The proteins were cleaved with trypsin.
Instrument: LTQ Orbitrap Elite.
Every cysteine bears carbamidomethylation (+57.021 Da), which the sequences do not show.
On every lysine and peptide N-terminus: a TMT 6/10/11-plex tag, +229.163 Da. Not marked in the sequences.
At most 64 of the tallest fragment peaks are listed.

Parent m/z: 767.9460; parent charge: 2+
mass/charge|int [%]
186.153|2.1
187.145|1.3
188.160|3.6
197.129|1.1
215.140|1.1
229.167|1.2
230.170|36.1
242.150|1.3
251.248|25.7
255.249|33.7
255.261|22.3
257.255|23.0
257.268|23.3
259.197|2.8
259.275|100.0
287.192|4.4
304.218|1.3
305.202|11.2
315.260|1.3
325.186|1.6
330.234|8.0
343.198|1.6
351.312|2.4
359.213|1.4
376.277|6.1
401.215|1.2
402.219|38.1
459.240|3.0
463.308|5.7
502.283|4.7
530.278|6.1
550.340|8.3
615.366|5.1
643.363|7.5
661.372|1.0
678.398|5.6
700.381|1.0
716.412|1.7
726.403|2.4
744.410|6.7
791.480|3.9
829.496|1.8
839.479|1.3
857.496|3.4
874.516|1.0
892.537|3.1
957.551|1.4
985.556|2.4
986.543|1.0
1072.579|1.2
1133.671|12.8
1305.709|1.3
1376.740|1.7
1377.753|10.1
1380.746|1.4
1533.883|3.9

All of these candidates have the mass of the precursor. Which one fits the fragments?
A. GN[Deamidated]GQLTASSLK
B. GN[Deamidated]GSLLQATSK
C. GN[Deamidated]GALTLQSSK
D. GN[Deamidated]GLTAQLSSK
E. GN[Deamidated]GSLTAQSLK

GN[Deamidated]GALTLQSSK, option C.

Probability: 99%
Peak assignments:
230.170	intact tag
242.150	internal-GAL
259.197	a1
287.192	b1
325.186	internal-TLQ-H2O
343.198	internal-TLQ
376.277	y1
402.219	b2
459.240	b3
463.308	y2
502.283	a4
530.278	b4
550.340	y3
615.366	a5
643.363	b5
661.372	y4-NH3
678.398	y4
716.412	a6
726.403	b6-H2O
744.410	b6
791.480	y5
829.496	a7
839.479	b7-H2O
857.496	b7
874.516	y6-H2O
892.537	y6
957.551	a8
985.556	b8
1072.579	b9
1133.671	y9